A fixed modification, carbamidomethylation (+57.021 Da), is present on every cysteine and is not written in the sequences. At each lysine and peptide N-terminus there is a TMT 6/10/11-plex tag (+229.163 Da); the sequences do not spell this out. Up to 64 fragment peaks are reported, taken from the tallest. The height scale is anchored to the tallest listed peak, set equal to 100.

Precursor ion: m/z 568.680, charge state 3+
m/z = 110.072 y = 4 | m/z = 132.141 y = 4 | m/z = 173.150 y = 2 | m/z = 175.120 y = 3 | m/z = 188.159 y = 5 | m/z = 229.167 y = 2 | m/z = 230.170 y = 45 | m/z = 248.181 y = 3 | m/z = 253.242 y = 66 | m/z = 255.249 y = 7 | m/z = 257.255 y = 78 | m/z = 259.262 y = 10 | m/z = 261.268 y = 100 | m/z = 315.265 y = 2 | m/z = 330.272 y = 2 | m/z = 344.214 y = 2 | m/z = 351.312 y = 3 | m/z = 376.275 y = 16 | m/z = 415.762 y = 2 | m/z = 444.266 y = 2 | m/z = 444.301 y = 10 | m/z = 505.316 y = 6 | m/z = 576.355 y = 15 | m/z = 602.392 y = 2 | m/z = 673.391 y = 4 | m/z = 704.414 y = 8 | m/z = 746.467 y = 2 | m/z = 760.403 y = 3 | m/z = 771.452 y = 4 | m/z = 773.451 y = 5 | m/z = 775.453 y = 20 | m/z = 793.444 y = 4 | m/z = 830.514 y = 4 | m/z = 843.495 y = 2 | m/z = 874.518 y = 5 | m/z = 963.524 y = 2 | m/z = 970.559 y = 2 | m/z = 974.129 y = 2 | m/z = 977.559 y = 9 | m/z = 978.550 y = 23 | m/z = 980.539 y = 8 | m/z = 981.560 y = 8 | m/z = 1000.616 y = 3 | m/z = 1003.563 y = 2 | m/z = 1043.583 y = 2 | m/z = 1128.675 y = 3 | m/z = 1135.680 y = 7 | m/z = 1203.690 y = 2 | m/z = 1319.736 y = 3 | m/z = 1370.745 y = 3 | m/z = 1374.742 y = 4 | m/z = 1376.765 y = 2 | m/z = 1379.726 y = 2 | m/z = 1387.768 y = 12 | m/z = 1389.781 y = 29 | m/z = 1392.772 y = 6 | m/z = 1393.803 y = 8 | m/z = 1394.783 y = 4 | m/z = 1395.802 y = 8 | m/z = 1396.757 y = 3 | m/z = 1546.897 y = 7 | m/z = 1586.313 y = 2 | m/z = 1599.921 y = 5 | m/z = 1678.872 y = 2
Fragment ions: 376.275 y1 | 505.316 y2 | 576.355 y3 | 704.414 y4 | 775.453 y5 | 874.518 y6 | 1003.563 y7 | 344.214 b1 | 830.514 b3 | 415.762 b3 2+ | 1000.616 b5 | 1128.675 b6 | 230.170 tag ion
Plausible peptides:
* NKEVAQAEK, probability 0.90
Modified residues: only the fixed ones; Share of listed intensity explained: 21%; Bond coverage: 8 of 8; Precursor neutral mass: 1703.018 Da

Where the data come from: The sample is from Mytilus galloprovincialis. Experimental condition: run type: fraction series; material: gills; mixed conditions: control, solvent control (acetone) and TDCPP 10 µg/L at 7 and 28 days; extract: high pH reversed-phase peptide fraction; fraction: fraction 4. Peptides were generated by digestion with trypsin. Analysis was carried out on LTQ Orbitrap Elite.